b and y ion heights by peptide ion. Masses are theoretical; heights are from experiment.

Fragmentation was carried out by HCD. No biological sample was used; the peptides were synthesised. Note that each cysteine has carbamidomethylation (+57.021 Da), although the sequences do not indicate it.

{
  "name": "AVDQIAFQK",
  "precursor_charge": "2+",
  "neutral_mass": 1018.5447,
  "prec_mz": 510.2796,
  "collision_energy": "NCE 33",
  "mzs": [147.1128,171.1128,275.1714,286.1397,414.1983,422.2398,493.2769,527.2824,606.3610,734.4196,849.4465,948.5149],
  "intensities": [15,52,25,14,8,44,67,3,43,17,100,4],
  "ion": ["y1","b2","y2","b3","b4","y3","y4","b5","y5","y6","y7","y8"]
}

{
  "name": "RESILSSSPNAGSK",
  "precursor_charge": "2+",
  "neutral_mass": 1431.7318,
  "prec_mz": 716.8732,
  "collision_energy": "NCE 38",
  "mzs": [147.1128,234.1448,286.1510,291.1663,362.2034,373.1830,476.2463,486.2671,536.2751,571.7936,573.2991,574.3013,599.3511,660.3311,686.3832,747.3632,773.4152,834.3952,860.4472,947.4792,957.5000,1060.5634,1071.5430,1142.5801,1147.5953,1199.6014,1286.6335],
  "intensities": [42,42,6,60,47,7,9,19,3,8,42,6,37,8,21,7,24,10,100,5,3,3,38,15,3,25,10],
  "ion": ["y1","y2","b2","y3","y4","b3","y5","b4","b10 2+","b11 2+","y6","y12 2+","b5","y7","b6","y8","b7","y9","b8","y10","b9","y11","b10","b11","y12","b12","b13"]
}

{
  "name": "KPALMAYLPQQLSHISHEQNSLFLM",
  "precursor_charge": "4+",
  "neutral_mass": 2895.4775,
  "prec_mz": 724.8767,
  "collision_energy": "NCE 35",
  "mzs": [150.0583,226.1550,263.1424,297.1921,388.2122,410.2108,410.2762,541.3167,557.3099,612.3538,621.3392,677.8812,682.3594,725.0456,763.0599,775.4171,786.0634,789.9267,792.0706,829.7653,846.4687,852.4284,888.5012,889.9847,958.5142,1023.0355,1087.0648,1113.6125,1244.1443,1317.6785],
  "intensities": [100,8,38,4,1,2,5,6,2,6,3,2,3,14,27,11,73,3,41,5,3,1,14,2,4,6,2,2,2,1],
  "ion": ["y1","b2","y2","b3","b7 2+","y3","b4","b5","b10 2+","b6","b11 2+","b12 2+","b18 3+","b19 3+","b20 3+","b7","y20 3+","b14 2+","b21 3+","b22 3+","b15 2+","y7","b8","b16 2+","b17 2+","b18 2+","b19 2+","b10","b22 2+","b23 2+"]
}